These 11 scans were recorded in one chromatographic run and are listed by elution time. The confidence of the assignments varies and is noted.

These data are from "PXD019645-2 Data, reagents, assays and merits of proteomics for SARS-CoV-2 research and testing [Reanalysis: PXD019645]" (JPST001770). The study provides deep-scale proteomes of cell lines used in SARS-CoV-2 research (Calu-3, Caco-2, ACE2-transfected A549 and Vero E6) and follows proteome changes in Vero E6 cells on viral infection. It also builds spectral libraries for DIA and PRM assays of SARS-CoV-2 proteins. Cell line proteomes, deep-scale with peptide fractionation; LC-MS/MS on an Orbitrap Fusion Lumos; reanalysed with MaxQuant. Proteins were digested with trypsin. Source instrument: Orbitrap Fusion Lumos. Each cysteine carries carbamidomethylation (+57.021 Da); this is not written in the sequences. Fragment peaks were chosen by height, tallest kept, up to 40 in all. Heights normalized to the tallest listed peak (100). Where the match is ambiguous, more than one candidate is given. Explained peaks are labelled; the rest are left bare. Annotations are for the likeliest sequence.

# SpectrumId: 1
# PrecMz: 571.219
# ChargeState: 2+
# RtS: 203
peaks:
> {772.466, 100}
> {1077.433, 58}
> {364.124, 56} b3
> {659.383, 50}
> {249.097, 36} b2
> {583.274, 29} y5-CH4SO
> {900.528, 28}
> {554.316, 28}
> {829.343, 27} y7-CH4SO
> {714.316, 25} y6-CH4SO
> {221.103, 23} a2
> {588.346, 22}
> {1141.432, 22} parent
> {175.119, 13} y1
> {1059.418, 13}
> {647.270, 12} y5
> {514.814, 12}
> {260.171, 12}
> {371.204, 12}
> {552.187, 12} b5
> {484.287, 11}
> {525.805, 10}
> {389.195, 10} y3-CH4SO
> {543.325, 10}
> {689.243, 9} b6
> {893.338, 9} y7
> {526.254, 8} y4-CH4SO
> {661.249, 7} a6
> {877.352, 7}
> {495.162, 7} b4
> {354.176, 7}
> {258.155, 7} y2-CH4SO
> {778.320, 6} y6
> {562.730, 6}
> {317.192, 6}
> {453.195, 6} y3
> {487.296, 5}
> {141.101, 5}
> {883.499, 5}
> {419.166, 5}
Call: (-17.03)-QHDMGHMM(+15.99)R
Assignment confidence: about even, 50%
Alternatives: (-17.03)-QHDMGHM(+15.99)MR - about even, 50%
The fragments leave the site open.

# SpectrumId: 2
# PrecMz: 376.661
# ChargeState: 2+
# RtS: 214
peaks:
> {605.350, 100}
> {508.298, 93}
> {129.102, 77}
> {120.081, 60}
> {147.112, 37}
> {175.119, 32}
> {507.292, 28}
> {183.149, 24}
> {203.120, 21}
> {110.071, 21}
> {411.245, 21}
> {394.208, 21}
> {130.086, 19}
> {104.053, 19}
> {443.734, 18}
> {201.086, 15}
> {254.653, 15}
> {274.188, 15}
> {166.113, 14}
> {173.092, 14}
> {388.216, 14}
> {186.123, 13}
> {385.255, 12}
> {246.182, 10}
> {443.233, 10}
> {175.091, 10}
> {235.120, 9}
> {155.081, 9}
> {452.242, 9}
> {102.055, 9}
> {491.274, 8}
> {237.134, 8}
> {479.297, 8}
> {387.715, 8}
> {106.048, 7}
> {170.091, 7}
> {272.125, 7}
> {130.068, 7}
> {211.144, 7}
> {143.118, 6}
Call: unknown

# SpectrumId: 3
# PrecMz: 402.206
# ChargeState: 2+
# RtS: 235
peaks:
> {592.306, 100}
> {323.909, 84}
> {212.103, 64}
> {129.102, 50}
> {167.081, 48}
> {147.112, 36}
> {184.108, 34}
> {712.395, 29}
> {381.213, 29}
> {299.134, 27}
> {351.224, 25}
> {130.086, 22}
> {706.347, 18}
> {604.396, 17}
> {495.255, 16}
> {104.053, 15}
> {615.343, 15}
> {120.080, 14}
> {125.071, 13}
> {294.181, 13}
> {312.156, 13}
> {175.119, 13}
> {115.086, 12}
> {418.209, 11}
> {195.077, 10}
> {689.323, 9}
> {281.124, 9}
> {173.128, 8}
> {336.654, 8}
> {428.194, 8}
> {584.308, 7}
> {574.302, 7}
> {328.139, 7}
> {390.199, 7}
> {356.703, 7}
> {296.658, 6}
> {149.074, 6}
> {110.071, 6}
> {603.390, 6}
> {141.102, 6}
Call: unknown

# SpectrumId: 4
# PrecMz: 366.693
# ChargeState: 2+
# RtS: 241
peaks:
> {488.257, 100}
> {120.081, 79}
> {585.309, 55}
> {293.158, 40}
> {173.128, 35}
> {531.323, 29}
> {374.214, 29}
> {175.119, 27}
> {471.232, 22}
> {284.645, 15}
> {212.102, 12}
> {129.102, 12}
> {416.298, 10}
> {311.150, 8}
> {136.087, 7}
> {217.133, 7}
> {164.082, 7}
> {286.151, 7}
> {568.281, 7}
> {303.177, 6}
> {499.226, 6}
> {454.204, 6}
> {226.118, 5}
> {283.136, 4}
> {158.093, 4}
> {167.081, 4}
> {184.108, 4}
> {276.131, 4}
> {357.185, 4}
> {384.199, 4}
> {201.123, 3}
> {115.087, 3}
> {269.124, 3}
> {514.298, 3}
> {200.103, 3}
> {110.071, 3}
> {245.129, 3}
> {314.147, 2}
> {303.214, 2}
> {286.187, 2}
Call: no reliable match

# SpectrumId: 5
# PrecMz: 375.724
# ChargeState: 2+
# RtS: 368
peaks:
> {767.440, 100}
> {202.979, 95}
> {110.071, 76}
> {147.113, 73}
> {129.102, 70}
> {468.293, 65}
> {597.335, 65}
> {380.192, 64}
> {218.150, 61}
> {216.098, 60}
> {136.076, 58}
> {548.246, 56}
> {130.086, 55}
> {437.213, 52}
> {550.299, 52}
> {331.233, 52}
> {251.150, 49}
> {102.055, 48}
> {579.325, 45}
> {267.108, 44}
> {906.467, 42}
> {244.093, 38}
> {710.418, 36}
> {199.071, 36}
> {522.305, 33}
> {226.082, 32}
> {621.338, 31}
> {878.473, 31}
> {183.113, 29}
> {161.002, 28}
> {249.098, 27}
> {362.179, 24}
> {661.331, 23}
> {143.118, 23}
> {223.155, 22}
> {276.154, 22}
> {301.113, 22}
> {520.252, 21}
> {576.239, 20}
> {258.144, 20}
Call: unassigned
Some peaks fit a peptide that may have been co-isolated: INEGLEHLAK, charge 3, m/z 375.21; its peaks: 147.11 -> y1, 218.15 -> y2, 331.23 -> y3, 468.29 -> y4, 597.34 -> y5, 710.42 -> y6, 767.44 -> y7, 906.47 -> b8

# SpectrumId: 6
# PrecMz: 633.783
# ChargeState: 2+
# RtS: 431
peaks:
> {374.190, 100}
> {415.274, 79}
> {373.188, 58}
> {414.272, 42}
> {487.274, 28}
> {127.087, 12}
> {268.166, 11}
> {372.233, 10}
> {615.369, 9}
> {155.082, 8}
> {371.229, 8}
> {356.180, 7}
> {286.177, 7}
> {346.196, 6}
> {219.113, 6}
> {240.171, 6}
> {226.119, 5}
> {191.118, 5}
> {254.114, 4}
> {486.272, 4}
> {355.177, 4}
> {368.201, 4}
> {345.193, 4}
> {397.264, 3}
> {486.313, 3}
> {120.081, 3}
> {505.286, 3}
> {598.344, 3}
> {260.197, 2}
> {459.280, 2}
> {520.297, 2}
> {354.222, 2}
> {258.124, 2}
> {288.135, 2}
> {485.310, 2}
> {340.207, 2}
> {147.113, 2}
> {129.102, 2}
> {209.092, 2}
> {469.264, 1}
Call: not identified

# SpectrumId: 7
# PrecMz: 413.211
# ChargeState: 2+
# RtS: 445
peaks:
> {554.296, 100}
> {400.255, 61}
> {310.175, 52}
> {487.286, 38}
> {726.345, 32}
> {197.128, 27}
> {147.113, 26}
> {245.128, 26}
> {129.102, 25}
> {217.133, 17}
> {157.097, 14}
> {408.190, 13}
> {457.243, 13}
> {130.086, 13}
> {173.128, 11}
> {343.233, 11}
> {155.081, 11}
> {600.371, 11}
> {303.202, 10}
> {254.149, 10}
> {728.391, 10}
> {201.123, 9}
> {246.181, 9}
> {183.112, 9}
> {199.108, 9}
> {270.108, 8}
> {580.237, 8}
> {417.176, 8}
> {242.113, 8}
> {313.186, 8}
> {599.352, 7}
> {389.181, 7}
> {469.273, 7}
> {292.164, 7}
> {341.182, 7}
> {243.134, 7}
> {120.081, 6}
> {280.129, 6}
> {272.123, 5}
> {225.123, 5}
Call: no peptide assigned

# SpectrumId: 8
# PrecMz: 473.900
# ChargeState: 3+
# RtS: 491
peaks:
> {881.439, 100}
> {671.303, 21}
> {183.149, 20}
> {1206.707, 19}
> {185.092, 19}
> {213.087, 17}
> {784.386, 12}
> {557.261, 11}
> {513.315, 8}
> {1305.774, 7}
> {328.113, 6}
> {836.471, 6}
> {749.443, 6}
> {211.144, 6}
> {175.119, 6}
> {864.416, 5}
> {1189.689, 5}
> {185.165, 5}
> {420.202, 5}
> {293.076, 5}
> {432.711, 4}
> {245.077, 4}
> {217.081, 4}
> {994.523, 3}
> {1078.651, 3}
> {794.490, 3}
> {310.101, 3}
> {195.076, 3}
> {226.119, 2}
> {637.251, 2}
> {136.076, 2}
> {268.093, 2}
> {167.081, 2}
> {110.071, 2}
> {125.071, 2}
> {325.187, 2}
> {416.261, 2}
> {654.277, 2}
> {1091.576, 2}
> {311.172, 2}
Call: unknown

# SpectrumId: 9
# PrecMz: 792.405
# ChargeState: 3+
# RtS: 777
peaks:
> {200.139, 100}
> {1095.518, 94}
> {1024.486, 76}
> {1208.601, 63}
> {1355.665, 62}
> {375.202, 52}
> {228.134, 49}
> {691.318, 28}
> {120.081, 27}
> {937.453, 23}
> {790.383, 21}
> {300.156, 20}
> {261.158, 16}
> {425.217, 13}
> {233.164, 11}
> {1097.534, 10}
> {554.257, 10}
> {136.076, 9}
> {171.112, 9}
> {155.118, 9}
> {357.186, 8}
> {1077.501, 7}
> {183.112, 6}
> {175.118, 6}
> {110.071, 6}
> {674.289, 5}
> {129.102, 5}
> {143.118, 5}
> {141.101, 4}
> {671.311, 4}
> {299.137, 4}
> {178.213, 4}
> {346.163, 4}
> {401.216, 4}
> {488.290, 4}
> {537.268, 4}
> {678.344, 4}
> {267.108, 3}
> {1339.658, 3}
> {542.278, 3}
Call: unassigned
Some peaks fit a peptide that may have been co-isolated: NIFLASFVHEYSR, charge 2, m/z 791.90; its peaks: 175.12 -> y1, 228.13 -> b2, 375.20 -> b3, 425.22 -> y3, 488.29 -> b4, 554.26 -> y4, 691.32 -> y5, 790.38 -> y6, 937.45 -> y7, 1024.49 -> y8, 1095.52 -> y9, 1208.60 -> y10

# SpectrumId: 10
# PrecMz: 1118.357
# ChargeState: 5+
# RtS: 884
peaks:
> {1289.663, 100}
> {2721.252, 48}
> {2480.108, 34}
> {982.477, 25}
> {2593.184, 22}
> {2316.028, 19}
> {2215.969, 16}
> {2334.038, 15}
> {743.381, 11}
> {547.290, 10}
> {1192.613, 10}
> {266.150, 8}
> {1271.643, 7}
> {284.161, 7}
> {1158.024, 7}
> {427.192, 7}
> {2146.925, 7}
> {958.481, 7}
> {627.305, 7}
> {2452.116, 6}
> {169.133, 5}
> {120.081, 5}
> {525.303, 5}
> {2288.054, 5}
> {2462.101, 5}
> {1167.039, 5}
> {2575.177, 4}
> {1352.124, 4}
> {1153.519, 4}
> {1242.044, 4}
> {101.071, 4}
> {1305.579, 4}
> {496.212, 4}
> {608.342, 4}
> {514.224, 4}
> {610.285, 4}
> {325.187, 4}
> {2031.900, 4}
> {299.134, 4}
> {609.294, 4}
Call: unassigned

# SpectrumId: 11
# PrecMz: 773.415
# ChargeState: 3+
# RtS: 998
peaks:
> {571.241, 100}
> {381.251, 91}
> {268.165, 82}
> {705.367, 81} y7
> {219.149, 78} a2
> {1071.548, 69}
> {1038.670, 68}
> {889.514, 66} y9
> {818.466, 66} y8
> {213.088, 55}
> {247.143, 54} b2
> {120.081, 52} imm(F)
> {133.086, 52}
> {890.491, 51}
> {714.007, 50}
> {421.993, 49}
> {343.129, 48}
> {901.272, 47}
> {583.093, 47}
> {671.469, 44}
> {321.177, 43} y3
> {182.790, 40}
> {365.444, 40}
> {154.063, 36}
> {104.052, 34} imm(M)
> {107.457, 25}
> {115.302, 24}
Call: VFPDKEVMLDAALALAAEISSK
Assignment confidence: about even, 60%
Alternatives: something unlisted - about even, 40%